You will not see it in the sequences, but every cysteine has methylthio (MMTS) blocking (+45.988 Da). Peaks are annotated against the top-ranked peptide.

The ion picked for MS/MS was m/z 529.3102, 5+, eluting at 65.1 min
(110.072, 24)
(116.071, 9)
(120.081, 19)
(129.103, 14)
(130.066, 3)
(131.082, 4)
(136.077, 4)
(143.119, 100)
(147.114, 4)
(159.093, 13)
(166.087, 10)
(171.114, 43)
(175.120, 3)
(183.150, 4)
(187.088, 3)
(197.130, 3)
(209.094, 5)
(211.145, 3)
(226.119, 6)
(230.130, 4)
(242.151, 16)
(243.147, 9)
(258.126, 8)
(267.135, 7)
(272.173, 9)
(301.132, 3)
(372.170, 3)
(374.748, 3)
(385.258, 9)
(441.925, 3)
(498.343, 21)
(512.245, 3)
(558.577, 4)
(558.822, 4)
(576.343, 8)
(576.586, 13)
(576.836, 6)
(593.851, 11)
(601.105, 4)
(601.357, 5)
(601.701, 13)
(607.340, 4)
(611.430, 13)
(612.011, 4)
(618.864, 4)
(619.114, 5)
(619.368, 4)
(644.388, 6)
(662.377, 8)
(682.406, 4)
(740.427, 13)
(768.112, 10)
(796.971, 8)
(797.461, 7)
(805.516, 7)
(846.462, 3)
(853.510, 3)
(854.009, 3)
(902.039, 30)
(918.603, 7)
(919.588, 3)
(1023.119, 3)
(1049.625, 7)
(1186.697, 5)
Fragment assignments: 110.072 (imm H), 143.119 (a2), 159.093 (imm W), 171.114 (b2), 175.120 (y1), 183.150 (PL-28 internal), 211.145 (PL internal), 230.130 (AW-28 internal), 242.151 (b3), 243.147 (NK internal), 258.126 (AW internal), 272.173 (y2), 301.132 (WN internal), 372.170 (AWN internal), 374.748 (y6^2), 385.258 (y3), 441.925 (y11^3), 498.343 (y4), 593.851 (y10^2), 601.701 (y16^3), 611.430 (y5), 644.388 (y17^3), 662.377 (y11^2), 682.406 (y18^3), 740.427 (y13^2), 768.112 (y20^3), 796.971 (y14^2), 797.461 (b15^2), 805.516 (y7), 853.510 (y15^2), 854.009 (y15^2 isotope), 902.039 (y16^2), 918.603 (y8), 1023.119 (y18^2), 1049.625 (y9), 1186.697 (y10)
Rank 1: GLAVAWNKPLIGVHHMLGHLLIPR
Reliability: 99%
Mods: none; Formula: C124H200N36O26S; Calculated monoisotopic mass: 2641.5155 Da; Error: -0.3 ppm; Share of listed intensity explained: 72%; Backbone bonds with an ion: 20 of 23; From protein: tRNA N6-adenosine threonylcarbamoyltransferase, mitochondrial (QRI7, P43122); Position in protein: 131-154

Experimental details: Sample from Saccharomyces cerevisiae. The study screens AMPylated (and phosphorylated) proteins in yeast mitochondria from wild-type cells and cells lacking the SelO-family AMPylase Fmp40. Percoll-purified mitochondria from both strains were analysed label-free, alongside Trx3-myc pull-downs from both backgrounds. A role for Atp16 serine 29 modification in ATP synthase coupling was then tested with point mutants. Experimental condition: material: mitochondria; method: Orbitrap Exploris 480, DDA positive mode. The digest was prepared with trypsin.